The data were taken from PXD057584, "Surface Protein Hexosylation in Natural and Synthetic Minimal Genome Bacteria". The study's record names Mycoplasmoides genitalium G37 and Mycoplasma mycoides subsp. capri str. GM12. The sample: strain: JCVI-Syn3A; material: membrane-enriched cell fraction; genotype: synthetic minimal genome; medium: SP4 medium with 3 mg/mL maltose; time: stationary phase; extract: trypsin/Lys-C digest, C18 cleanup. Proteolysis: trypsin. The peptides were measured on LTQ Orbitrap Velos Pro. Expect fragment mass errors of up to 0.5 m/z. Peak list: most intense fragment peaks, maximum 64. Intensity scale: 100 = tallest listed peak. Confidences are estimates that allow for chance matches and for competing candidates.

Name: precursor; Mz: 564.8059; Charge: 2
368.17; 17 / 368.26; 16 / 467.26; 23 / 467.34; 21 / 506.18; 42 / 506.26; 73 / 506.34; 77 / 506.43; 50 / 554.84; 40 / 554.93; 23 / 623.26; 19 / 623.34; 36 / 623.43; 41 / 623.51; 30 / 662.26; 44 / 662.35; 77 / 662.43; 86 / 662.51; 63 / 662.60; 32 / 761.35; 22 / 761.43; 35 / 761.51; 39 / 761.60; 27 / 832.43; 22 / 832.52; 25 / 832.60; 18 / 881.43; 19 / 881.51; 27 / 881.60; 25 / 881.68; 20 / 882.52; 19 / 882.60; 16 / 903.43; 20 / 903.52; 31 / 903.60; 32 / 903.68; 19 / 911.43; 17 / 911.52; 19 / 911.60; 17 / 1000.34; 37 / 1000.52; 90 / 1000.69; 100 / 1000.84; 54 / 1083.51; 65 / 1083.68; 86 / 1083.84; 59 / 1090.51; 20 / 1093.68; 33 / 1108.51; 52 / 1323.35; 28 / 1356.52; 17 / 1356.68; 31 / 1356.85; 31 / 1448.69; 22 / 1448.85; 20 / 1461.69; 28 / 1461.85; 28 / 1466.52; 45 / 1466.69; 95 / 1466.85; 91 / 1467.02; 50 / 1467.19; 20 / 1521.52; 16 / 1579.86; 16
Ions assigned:
506.34 y4
662.43 y6 +GV
761.51 y7 +V
832.52 y8 +A
903.60 y9 +A
1000.69 y10 +P
368.17 b4
467.26 b5 +V
623.43 b7 +GV
Peptide call: (cam)-APAAVGVPFDK
Probability: 40%